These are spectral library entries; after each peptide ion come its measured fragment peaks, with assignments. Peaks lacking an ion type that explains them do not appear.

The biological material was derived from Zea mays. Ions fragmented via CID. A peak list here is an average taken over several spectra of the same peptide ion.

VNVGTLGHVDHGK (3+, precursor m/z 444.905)
214.115  214 "b2"
258.138  115 "internal VGT"
341.188  131 "y3"
346.665  208 "y6^2+"
370.204  109 "b4"
372.180  135 "internal NVGT"
456.219  461 "y4"
501.750  133 "y10-18^2+"
510.758  999 "y10^2+"
537.266  168 "y5-18"
555.278  382 "y5"
560.289  387 "y11^2+"
608.788  226 "y12-17^2+"
609.300  146 "y12-17^2+ M+1"
617.309  457 "y12^2+"
692.331  441 "y6"
731.337  116 "y7-18"
749.360  848 "y7"
862.436  417 "y8"
1020.499  313 "y10"
Confidence: 0.99

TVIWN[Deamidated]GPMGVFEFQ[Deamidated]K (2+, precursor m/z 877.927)
201.120  197 "b2"
272.171  98 "internal IW-28"
276.152  47 "y2"
300.165  145 "internal IW"
314.201  544 "b3"
359.129  66 "internal WN[Deamidated]G"
415.191  236 "internal IWN[Deamidated]"
423.217  197 "y3"
472.212  68 "internal IWN[Deamidated]G"
472.284  130 "a4"
500.279  406 "b4"
542.254  46 "y9^2+"
552.258  194 "y4"
570.764  53 "y10^2+"
615.304  311 "b5"
628.279  51 "y11^2+"
644.331  54 "a6"
654.313  89 "b6-18"
672.325  237 "b6"
699.324  487 "y5"
712.310  57 "y12-18^2+"
712.804  246 "y12-17^2+"
721.315  999 "y12^2+"
768.852  86 "y13-18^2+"
769.354  98 "y13-18^2+ M+1"
777.857  757 "y13^2+"
798.391  120 "y6"
855.412  371 "y7"
868.909  101 "prec-18^2+"
900.417  68 "b8"
957.438  59 "b9"
986.448  69 "y8"
1056.503  95 "b10"
1083.502  462 "y9"
1140.524  519 "y10"
1203.573  35 "b11"
1237.545  34 "y11-18"
1255.549  734 "y11"
1441.629  277 "y12"
1554.715  53 "y13"
Confidence: 0.99

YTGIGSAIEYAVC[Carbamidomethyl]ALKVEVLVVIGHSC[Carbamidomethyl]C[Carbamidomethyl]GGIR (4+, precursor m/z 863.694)
237.119  172 "a2"
265.113  300 "b2"
304.124  253 "b3-18"
322.134  268 "b3"
407.220  561 "a4"
435.213  271 "b4"
464.240  72 "a5"
473.694  93 "y8^2+"
474.225  48 "b5-18"
492.237  69 "b5"
558.745  74 "y10^2+"
562.264  50 "y5"
579.266  77 "b6"
622.306  75 "a7"
632.293  125 "b7-18"
650.302  97 "b7"
735.394  43 "a8"
763.386  105 "b8"
809.329  140 "y7"
822.916  56 "y31^4+"
823.167  113 "y31^4+ M+1"
823.418  97 "y31^4+ M+2"
828.406  128 "y15^2+"
854.095  181 "y23^3+"
859.179  167 "prec-18^4+"
859.430  285 "prec-17^4+"
859.678  319 "prec-17^4+ M+1"
892.426  87 "b9"
897.111  196 "y24^3+"
934.804  228 "y25^3+"
941.993  74 "y17^2+"
946.385  91 "y8"
958.491  155 "y26^3+"
958.820  407 "y26^3+ M+1"
987.499  191 "y27^3+"
1003.406  247 "y9"
1006.503  999 "y28^3+"
1044.199  59 "y29^3+"
1063.204  533 "y30^3+"
1096.895  109 "y31^3+"
1114.061  69 "y20^2+"
1116.494  161 "y10"
1215.561  67 "y11"
1280.650  30 "y23^2+"
1281.147  80 "y23^2+ M+1"
Confidence: 0.99